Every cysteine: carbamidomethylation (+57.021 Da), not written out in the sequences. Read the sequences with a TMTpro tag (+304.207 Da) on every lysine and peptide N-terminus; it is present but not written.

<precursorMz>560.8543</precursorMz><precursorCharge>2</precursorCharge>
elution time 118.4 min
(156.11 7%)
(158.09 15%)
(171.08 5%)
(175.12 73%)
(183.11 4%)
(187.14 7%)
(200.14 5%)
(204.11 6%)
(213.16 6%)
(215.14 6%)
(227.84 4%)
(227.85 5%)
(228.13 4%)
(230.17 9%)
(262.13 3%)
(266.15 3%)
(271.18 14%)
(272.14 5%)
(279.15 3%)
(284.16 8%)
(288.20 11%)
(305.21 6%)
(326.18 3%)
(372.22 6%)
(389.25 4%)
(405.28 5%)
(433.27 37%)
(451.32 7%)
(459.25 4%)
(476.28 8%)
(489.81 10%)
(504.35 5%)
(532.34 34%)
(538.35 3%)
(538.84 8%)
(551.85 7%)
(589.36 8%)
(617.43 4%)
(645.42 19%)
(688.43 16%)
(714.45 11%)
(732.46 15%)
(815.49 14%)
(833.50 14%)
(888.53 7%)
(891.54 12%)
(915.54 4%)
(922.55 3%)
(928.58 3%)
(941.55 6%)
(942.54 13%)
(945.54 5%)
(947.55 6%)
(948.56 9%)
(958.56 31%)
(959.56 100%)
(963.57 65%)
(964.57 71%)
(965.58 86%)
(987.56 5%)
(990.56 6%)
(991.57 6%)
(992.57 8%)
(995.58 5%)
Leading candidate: QVLSTLR
Match confidence: near certain, 99%
Mods: only the fixed ones
Chemical formula: C43[13C]7H90N12[15N]2O14
Calculated monoisotopic mass: 1119.6936 Da
Error: +0.4 ppm
Share of listed intensity explained: 37%
Bond coverage: 6 of 6
Protein's organism: Homo sapiens
Measured neutral mass: 1119.694 Da
Peak identities: 175.12: y1, 433.27: b1, 532.34: b2, 645.42: b3, 688.43: y6, 158.09: y1-NH3, 732.46: b4, 815.49: b5-H2O, 271.18: y2-NH3, 833.50: b5, 714.45: b4-H2O, 288.20: y2, 589.36: y5, 476.28: y4, 551.85: precursor-H2O^2+, 372.22: y3-NH3, 305.21: tag ion, 405.28: a1, 504.35: a2, 459.25: y4-NH3, 389.25: y3, 617.43: a3, 928.58: b6-H2O

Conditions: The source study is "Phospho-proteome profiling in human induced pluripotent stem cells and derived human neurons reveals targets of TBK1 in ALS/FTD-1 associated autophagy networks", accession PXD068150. The sample originates from Homo sapiens. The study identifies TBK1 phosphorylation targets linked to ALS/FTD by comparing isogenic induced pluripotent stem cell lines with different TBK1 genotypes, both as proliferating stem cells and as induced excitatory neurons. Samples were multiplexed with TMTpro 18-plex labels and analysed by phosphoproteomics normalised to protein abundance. Sample details: method: TMTpro 18-plex, Orbitrap HCD MS2. Digestion: trypsin. MS/MS fragmentation: HCD.